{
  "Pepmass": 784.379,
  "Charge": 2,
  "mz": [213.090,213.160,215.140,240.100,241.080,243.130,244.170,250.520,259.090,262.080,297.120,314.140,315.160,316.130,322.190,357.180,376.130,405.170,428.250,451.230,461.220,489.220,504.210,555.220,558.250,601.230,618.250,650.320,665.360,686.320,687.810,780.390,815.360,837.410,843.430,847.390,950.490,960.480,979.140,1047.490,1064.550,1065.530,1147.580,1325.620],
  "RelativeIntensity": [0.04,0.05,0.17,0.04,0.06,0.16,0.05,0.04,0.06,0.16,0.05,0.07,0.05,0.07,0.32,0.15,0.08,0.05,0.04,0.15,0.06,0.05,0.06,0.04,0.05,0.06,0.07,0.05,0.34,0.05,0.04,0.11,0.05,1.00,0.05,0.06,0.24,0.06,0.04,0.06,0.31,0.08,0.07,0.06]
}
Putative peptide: LENM[Oxidation]NIGDTIEFR - high, 99%
Modified residues: oxidation on M4
Chemical formula: C66H106N18O24S
Monoisotopic mass: 1566.7348 Da
Matched intensity: 69%
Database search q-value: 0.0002
Protein match: NADH-cytochrome b5 reductase 3 (Cyb5r3, P20070)
Location: 131-143
Species: Rattus norvegicus
Order not fixed by the main ion series: L1-E2, T9-I10, F12-R13
Annotation: 837.41 y7, 665.36 y5, 322.19 y2, 1064.55 y9, 950.49 y8, 215.14 a2, 243.13 b2, 451.23 y3, 357.18 b3, 780.39 y6, 376.13 internal NM[Oxidation]N, 618.25 b5, 1147.58 y10-CH4SO, 601.23 b5-NH3, 1325.62 y11, 504.21 b4, 1047.49 y9-NH3

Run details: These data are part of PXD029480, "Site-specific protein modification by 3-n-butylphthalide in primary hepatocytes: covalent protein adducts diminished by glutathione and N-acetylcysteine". The material is from Rattus norvegicus. The digestion used trypsin. Acquisition instrument: Q Exactive HF-X.